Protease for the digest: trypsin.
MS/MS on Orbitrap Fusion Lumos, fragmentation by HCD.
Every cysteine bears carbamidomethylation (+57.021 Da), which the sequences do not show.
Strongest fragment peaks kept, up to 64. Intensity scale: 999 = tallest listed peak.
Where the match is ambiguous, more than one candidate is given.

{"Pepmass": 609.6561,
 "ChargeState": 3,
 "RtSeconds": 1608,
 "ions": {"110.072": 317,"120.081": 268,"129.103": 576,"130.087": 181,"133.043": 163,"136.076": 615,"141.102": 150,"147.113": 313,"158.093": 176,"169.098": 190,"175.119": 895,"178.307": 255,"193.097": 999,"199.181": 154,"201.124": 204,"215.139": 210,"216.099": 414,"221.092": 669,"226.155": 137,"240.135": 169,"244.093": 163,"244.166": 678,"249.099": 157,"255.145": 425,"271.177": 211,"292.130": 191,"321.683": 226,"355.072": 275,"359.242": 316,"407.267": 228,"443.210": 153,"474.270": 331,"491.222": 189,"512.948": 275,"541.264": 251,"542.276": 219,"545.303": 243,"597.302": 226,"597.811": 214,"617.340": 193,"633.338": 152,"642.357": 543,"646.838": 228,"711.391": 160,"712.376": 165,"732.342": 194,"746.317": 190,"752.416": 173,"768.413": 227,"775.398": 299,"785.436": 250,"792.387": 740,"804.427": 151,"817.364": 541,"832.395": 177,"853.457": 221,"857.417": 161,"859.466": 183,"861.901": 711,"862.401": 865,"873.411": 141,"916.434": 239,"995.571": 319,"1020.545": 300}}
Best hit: GYAPAEKDPISFHAVPK (90%)
Modified residues: none; Formula: C85H127N21O24; Theoretical neutral mass: 1825.9363 Da; Bond coverage: 6 of 16; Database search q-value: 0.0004; Order not fixed by the main ion series: G1-Y2, P4-D8, P9-I10, S11-V15
Peak assignments:
147.113: y1
244.166: y2
785.436: y7
995.571: y9
768.413: y14^2+
221.092: b2
292.130: b3
832.395: b8
792.387: b15^2+
129.103: y1-H2O
130.087: y1-NH3
226.155: y2-H2O
193.097: a2
240.135: int(APA)
541.264: int(PAEKD)
110.072: Imm-H
120.081: Imm-F
136.076: Imm-Y